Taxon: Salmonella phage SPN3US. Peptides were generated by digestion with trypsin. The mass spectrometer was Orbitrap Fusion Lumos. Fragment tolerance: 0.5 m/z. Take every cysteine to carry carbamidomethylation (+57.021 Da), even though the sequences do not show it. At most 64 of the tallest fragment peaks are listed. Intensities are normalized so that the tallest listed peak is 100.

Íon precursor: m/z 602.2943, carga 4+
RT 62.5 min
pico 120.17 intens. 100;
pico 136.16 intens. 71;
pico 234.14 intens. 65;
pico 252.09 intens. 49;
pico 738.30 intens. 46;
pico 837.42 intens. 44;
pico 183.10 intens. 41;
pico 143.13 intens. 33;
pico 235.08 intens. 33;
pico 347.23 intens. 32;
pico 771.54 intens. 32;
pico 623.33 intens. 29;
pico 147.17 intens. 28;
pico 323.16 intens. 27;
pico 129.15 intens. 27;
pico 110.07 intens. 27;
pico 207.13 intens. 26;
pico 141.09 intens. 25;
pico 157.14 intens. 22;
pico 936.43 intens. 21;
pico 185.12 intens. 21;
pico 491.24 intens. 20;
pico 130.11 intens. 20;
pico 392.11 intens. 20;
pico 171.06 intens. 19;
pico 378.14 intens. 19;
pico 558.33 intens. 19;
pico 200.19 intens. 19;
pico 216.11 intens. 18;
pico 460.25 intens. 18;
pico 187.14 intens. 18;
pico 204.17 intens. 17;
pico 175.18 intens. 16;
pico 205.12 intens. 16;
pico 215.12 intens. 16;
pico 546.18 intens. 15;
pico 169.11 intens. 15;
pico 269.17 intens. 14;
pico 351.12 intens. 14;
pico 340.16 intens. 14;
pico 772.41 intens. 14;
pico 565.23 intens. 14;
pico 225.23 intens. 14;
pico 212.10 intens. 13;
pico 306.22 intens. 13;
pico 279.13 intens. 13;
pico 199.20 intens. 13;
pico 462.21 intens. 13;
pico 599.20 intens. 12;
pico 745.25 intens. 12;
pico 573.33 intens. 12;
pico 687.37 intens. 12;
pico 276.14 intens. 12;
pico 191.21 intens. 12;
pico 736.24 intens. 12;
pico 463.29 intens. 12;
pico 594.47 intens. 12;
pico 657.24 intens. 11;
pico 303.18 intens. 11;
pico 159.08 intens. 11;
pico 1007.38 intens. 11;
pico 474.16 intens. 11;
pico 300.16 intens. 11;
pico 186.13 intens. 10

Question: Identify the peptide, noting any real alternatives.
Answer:
1. IAYAFGLEPNWHAEAHHWTR - 99%

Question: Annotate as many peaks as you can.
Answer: y1 175.18, y2 276.14, y3 462.21, y4 599.20, y4^2 300.16, y7 936.43, y8 1007.38, y12^2 771.54, b2 185.12, b6 623.33, a2 or y1-H2O 157.14, imm. H 110.07, imm. F 120.17, imm. Y 136.16, imm. W 159.08

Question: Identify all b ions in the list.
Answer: b2 and b6.

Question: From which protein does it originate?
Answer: Putative endodeoxyribonuclease (SPN3US_0206, G5DEU9), residues 162 to 181.

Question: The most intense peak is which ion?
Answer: Peak at m/z 120.17, assigned imm. F: the immonium ion of phenylalanine.

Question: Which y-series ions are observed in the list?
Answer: y1, y2, y3, y4, y7, y8 and y12.